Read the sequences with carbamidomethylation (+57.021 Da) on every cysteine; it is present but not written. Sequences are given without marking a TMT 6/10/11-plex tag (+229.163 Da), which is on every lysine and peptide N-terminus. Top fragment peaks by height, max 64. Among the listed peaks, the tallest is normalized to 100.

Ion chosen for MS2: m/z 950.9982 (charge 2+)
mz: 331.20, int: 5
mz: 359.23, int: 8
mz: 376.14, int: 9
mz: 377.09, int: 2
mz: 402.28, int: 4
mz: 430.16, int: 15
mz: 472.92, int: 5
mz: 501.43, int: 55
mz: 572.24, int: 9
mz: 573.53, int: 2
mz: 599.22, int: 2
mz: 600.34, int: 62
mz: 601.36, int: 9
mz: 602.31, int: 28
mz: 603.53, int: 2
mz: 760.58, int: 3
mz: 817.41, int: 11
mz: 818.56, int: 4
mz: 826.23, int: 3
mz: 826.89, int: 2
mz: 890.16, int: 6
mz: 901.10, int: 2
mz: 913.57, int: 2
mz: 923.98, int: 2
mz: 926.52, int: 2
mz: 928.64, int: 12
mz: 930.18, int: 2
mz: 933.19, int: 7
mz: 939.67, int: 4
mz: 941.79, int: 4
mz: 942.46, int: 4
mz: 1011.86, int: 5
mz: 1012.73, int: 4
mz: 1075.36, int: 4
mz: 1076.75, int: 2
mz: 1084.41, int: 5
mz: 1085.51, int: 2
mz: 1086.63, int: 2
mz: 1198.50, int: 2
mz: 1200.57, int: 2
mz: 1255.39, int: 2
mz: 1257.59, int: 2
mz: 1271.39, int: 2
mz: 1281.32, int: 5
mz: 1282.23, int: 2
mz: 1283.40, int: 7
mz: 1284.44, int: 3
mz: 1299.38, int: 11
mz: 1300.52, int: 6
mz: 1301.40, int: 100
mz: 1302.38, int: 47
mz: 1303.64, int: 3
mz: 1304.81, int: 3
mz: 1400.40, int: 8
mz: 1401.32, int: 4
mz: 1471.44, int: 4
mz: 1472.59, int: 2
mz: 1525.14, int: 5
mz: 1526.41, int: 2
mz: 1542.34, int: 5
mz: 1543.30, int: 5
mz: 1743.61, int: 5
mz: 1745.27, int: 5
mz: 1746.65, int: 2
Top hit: EAAVPEEEGGTPEK, probability 99%
Calculated mass: 1899.9831 Da; Share of listed intensity explained: 76%; Bonds covered: 10 of 13; From protein: Ryanodine receptor 2 (Ryr2, E9Q401); Position in protein: 1854-1867; Species: Mus musculus; Observed mass: 1899.982 Da
Explained peaks: 376.14 = y1 | 602.31 = y3 | 760.58 = y5 | 817.41 = y6 | 1075.36 = y8 | 1301.40 = y10 | 1400.40 = y11 | 359.23 = b1 | 430.16 = b2 | 501.43 = b3 | 600.34 = b4 | 826.23 = b6 | 1084.41 = b8 | 1198.50 = b10 | 1299.38 = b11 | 1283.40 = y10-H2O | 331.20 = a1 | 402.28 = a2 | 572.24 = a4 | 377.09 = y1 iso1 | 601.36 = b4 iso1 | 818.56 = y6 iso1 | 1085.51 = b8 iso1 | 1300.52 = b11 iso1 | 1302.38 = y10 iso1 | 1401.32 = y11 iso1

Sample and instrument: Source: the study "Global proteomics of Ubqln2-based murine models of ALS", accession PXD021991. Species in the dataset: Homo sapiens and Mus musculus. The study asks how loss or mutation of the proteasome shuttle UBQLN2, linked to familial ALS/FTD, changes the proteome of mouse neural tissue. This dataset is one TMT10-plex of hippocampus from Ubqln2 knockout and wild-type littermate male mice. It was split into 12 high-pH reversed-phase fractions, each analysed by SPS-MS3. Conditions of this sample: material: hippocampus; tmt channels: Ubqln2 knockout and wild type littermates mixed; method: TMT10-plex SPS-MS3, Orbitrap Fusion; fraction: 4. The protease used was trypsin. The data were collected using CID fragmentation. Fragment tolerance: 0.5 m/z.